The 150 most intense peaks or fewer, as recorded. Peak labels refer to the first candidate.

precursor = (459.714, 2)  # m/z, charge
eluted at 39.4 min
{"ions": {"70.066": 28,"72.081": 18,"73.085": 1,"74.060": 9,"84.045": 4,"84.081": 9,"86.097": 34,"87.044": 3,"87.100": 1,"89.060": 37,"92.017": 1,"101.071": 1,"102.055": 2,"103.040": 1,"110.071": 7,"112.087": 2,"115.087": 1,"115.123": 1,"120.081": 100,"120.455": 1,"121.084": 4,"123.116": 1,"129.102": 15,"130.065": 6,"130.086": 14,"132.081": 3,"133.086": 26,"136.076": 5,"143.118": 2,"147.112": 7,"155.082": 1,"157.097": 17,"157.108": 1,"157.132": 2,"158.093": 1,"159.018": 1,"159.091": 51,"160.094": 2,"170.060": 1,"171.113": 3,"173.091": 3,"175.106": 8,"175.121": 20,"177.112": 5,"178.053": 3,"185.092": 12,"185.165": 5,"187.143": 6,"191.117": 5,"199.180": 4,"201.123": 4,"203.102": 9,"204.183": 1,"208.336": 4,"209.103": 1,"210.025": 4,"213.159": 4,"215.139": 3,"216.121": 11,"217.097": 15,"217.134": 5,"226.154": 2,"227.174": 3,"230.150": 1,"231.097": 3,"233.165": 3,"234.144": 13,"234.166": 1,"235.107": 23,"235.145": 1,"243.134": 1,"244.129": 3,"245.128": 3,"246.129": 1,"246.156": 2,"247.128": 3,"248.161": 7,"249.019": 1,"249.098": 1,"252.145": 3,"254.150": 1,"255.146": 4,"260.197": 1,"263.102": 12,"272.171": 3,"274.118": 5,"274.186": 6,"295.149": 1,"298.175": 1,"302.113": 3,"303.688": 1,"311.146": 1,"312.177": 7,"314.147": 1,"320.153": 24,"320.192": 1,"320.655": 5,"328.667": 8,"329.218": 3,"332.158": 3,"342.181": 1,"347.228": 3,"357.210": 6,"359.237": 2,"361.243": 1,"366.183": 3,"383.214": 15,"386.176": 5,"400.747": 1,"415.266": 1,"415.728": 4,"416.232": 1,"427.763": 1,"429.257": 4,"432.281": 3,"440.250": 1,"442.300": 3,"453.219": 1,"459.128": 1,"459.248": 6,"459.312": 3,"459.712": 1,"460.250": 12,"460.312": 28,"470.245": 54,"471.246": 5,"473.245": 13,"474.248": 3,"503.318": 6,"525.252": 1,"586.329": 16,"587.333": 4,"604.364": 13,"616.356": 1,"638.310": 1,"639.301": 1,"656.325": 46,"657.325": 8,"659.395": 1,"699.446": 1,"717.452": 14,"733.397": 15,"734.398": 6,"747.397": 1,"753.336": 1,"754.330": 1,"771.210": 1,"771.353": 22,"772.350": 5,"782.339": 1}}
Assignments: 175.12 -> y1 +R, 312.18 -> y2 +H, 383.21 -> y3 +A, 470.25 -> y4 +S, 656.33 -> y5 +W, 328.67 -> y5^2, 771.35 -> y6 +D, 386.18 -> y6^2, 263.10 -> b2 +FD, 157.11 -> y1-18, 158.09 -> y1-17, 295.15 -> y2-17, 366.18 -> y3-17, 453.22 -> y4-17, 638.31 -> y5-18, 639.30 -> y5-17, 320.15 -> y5-17^2, 753.34 -> y6-18, 754.33 -> y6-17, 235.11 -> a2, 459.71 -> precursor^2, 209.10 -> internal AH, 274.12 -> internal WS, 302.11 -> internal DW, 110.07 -> imm. H, 112.09 -> imm. R-17, 120.08 -> imm. F, 159.09 -> imm. W, 121.08 -> imm. F 13C, 160.09 -> imm. W 13C, 320.66 -> y5-17^2 13C, 471.25 -> y4 13C, 657.33 -> y5 13C, 772.35 -> y6 13C
Peptide: FDWSAHR, probability 0.99
Modifications: none; Formula: C42H55N13O11; Explained intensity: 42%; Cleavages seen: 6 of 6; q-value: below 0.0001; Protein: O-methyltransferase family protein (RAM_27730, A0A9R0UAS4); Protein positions: 165-171; Organism: Amycolatopsis mediterranei; Neutral mass: 917.413 Da

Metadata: The sample is from Amycolatopsis mediterranei S699. Sample details: material: cells. Peptides were generated by digestion with trypsin. The measurements were made on Q Exactive.